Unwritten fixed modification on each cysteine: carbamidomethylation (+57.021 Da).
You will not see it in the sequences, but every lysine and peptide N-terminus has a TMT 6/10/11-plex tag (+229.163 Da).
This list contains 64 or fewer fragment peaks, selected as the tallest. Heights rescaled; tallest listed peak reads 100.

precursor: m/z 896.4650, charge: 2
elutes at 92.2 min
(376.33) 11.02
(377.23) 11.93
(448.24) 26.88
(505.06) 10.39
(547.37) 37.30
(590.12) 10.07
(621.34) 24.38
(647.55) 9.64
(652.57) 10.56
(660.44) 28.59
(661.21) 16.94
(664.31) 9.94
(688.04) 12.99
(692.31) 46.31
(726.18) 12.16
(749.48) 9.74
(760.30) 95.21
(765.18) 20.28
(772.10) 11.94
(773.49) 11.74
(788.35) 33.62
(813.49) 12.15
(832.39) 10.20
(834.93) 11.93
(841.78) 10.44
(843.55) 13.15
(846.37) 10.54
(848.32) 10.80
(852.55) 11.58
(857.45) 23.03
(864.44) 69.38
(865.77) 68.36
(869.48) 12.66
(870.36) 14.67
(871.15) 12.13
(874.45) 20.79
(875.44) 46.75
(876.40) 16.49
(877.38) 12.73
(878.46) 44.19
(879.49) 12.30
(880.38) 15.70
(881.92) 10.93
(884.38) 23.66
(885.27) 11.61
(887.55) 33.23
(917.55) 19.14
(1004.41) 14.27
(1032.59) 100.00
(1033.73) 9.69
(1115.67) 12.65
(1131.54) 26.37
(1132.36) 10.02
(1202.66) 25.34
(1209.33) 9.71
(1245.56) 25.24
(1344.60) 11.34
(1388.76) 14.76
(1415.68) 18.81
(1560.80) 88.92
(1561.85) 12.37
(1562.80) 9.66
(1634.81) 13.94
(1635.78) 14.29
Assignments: 590.12 y5+, 760.30 y7+, 875.44 y8+, 1004.41 y9+, 1245.56 y11+, 1344.60 y12+, 1415.68 y13+, 377.23 b1+, 448.24 b2+, 547.37 b3+, 660.44 b4+, 788.35 b5+, 917.55 b6+, 1032.59 b7+, 1131.54 b8+, 1202.66 b9+, 1388.76 b10+, 1560.80 b12+, 887.55 prec-H2O++, 876.40 y8+ isotope, 1033.73 b7+ isotope, 1132.36 b8+ isotope, 1561.85 b12+ isotope
Peptide: FAVLQEN[Deamidated]VAWGN[Deamidated]GR (99%)
Error: +0.0 ppm
Explained intensity: 50%
Backbone bonds with an ion: 11 of 13
Taxon: Homo sapiens
Neutral mass: 1790.915 Da
Order not fixed by the main ion series: G11-N12, G13-R14

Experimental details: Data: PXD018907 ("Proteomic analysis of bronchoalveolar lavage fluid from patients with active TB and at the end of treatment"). Sample from Homo sapiens. Conditions of this sample: material: bronchoalveolar lavage fluid supernatant; mixed groups: active TB pretreatment and end of treatment in one TMT set; extract: albumin and IgG depleted, C18 StageTip fractionated peptides; fraction: fraction 3. Peptides were generated by digestion with trypsin. Fragmentation was carried out by CID, with Orbitrap Fusion Lumos as the instrument. Fragment m/z values are accurate only to about 0.5.